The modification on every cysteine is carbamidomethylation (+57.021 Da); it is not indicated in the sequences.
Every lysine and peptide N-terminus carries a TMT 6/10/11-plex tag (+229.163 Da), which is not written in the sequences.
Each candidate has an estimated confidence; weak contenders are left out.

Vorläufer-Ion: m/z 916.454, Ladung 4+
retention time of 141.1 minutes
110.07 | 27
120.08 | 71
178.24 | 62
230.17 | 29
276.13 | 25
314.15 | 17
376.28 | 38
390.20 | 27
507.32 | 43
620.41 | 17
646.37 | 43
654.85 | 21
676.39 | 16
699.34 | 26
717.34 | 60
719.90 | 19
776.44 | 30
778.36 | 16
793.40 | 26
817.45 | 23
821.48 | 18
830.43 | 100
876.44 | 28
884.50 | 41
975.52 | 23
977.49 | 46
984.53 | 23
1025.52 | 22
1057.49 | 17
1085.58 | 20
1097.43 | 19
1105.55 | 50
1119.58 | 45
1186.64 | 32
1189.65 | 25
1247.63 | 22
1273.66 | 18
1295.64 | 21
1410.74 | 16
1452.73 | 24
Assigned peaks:
  376.28 y1
  507.32 y2
  821.48 y5
  984.53 y6
  1085.58 y7
  1186.64 y8
  1452.73 y10
  390.20 b1
  717.34 b4
  830.43 b5
  977.49 b6
  1105.55 b7
  699.34 b4-H2O
  276.13 internal FQ
  110.07 Imm-H
  120.08 Imm-F
  230.17 intact tag
Best hit: CPETLFQPSFIGM[+15.9949]ESAGIHETTYNSIMK - 99%
Modified residues: oxidation on M13
Formula: C156[13C]8H254N36[15N]2O50S3
Monoisotopic mass: 3661.7872 Da

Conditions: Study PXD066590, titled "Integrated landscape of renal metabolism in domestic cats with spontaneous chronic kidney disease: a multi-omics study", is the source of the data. Sample organism: Felis catus. Sample details: material: kidney medulla. Protein cleavage by trypsin. The experiment used Orbitrap Fusion Lumos as its mass spectrometer.